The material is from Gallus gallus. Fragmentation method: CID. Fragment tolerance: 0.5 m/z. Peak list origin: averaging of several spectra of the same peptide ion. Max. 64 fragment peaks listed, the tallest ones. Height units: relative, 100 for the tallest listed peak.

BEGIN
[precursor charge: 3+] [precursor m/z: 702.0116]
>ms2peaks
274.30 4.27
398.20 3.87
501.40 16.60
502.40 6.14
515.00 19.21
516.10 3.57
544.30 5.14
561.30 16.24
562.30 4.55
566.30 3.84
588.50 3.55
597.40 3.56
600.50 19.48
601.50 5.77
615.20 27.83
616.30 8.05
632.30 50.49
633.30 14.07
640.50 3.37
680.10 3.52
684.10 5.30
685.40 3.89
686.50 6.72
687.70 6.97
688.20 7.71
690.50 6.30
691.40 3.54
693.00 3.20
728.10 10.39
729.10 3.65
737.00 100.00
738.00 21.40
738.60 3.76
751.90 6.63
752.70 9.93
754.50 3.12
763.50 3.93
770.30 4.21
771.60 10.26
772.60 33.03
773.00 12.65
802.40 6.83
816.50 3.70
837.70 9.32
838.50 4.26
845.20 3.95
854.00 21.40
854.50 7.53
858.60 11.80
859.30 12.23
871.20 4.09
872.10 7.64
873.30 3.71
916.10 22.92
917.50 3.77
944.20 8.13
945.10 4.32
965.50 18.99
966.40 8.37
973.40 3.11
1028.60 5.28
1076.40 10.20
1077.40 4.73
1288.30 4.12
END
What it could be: {"IGNIYAPEDCPDLCVNIVR": "99%"}
Matched intensity: 67%
Backbone bonds with an ion: 12 of 18
Species: Gallus gallus
Order not shown by the fragments: I1-I4, P7-E8, P11-D12, L13-C14
Fragment matches: 274.30 y(2), 398.20 b(4), 501.40 y(4), 502.40 y(4) iso1, 515.00 y(9) 2+, 544.30 b(5)-NH3, 561.30 b(5), 562.30 b(5) iso1, 566.30 y(10) 2+, 600.50 y(5), 601.50 y(5) iso1, 632.30 b(6), 633.30 b(6) iso1, 685.40 y(6)-H2O, 686.50 y(6)-NH3, 728.10 y(13)-H2O 2+, 737.00 y(13) 2+, 752.70 b(14) 2+, 772.60 y(14) 2+, 802.40 b(15) 2+, 816.50 y(7), 854.00 y(15) 2+, 858.60 b(8), 859.30 b(16) 2+, 916.10 b(17) 2+, 965.50 b(18) 2+, 973.40 b(9), 1028.60 y(9), 1076.40 b(10), 1077.40 b(10) iso1